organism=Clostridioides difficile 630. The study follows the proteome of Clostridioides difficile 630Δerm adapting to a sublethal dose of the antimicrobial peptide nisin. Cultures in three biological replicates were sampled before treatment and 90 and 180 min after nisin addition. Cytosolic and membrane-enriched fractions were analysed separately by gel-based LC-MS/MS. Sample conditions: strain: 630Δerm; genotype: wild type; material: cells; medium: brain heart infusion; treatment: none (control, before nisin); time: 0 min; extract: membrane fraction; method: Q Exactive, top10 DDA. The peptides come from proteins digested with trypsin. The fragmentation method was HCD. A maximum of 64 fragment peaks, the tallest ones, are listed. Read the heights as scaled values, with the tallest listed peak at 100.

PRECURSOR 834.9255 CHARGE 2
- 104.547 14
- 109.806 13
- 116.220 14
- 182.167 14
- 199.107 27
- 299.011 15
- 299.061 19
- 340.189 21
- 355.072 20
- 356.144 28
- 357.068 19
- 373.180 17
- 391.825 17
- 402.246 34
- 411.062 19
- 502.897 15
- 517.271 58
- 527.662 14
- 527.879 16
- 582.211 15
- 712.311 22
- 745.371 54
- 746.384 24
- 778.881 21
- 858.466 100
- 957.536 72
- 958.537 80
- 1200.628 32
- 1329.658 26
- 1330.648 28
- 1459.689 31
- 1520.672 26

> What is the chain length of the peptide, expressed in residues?
14 residues.

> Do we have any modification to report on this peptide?
No, there is none to report.

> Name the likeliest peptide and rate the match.
LPEENEVIEVDNIR
P(correct): 99%

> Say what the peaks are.
m/z 340.189: b3+
m/z 356.144: internal-PEE
m/z 402.246: y3+
m/z 517.271: y4+
m/z 712.311: b6+
m/z 745.371: y6+
m/z 858.466: y7+
m/z 957.536: y8+
m/z 958.537: y8+ 13C
m/z 1200.628: y10+
m/z 1329.658: y11+

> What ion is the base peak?
It is y7+ at m/z 858.466: the last 7 residues (IEVDNIR), charge 1+.

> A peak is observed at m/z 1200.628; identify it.
The signal at m/z 1200.628 corresponds to y10+, namely the last 10 residues (NEVIEVDNIR), charge 1+.

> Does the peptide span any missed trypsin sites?
There are none.

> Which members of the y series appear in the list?
y3, y4, y6, y7, y8, y10 and y11.